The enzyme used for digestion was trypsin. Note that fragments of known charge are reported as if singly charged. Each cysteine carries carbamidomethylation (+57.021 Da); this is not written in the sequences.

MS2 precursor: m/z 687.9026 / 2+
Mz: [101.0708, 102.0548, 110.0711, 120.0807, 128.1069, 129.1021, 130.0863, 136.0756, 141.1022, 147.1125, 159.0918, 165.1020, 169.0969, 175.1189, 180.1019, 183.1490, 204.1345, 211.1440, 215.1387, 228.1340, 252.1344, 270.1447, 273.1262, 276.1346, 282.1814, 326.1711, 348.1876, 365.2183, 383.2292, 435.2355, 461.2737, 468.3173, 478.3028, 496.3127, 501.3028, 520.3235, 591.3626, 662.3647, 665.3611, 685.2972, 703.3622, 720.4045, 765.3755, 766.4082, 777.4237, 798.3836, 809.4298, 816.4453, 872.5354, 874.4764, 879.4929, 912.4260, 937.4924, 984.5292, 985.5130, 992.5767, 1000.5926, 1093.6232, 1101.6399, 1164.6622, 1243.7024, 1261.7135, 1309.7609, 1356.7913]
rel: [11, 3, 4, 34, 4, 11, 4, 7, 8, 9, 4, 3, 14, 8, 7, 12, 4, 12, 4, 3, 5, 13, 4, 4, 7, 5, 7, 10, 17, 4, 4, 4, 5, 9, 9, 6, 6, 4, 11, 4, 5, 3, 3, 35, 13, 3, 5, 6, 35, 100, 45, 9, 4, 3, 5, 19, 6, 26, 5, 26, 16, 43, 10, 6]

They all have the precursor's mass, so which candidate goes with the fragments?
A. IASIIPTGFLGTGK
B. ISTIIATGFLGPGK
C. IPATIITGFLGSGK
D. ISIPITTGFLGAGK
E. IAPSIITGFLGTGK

The answer is C. Matched b and y ions: 3 for A, 3 for B, 15 for C, 3 for D and 5 for E.

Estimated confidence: 99%
Fragment annotation:
120.0807: F immonium
129.1021: y1-H2O
130.0863: y1-NH3
141.1022: internal-PA-CO
147.1125: y1
169.0969: internal-PA
183.1490: a2
204.1345: y2
211.1440: b2
215.1387: internal-TI
252.1344: internal-PAT-H2O
270.1447: internal-PAT
282.1814: b3
348.1876: y4
365.2183: b4-H2O
383.2292: b4
461.2737: y5
468.3173: a5
478.3028: b5-H2O
496.3127: b5
665.3611: y7
766.4082: y8
879.4929: y9
992.5767: y10
1093.6232: y11
1164.6622: y12
1243.7024: y13-H2O
1261.7135: y13